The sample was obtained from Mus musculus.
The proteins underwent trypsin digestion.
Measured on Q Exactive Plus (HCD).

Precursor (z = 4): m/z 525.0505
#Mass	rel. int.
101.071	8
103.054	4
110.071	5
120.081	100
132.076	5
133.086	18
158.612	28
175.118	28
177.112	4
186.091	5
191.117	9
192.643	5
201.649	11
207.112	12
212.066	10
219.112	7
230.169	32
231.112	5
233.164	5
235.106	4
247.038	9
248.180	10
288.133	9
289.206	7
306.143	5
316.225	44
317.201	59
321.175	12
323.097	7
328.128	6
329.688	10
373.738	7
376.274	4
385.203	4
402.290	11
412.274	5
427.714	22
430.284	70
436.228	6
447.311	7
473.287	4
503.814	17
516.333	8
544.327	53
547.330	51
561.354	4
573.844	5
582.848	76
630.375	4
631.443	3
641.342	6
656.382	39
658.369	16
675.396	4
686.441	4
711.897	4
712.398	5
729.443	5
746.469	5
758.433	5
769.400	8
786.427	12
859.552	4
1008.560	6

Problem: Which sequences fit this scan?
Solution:
1. [+229.1629]-SLNNQFASFIDK[+229.1629]VR	almost certain

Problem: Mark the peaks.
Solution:
ion	m/z
Imm-Q	101.07
Imm-F	120.08
y1	175.12
int(FA-CO)	191.12
int(SF-CO)	207.11
int(FA)	219.11
intact tag	230.17
int(SF)	235.11
int(FAS-H2O)	288.13
a1	289.21
int(FAS)	306.14
y3(2+)	316.23
b1	317.20
y4(2+)	373.74
a2	402.29
b2-H2O	412.27
b2	430.28
int(DK[+229.1629])	473.29
y6(2+)	503.81
a3	516.33
b3	544.33
y7(2+)	547.33
y8-H2O(2+)	573.84
y8(2+)	582.85
a4	630.38
y3	631.44
b4-NH3	641.34
y9(2+)	656.38
b4	658.37
y10-NH3(2+)	711.90
y10-NH3(2+) M+1	712.40
y4-NH3	729.44
y4	746.47
a5	758.43
b5-NH3	769.40
b5	786.43
y5	859.55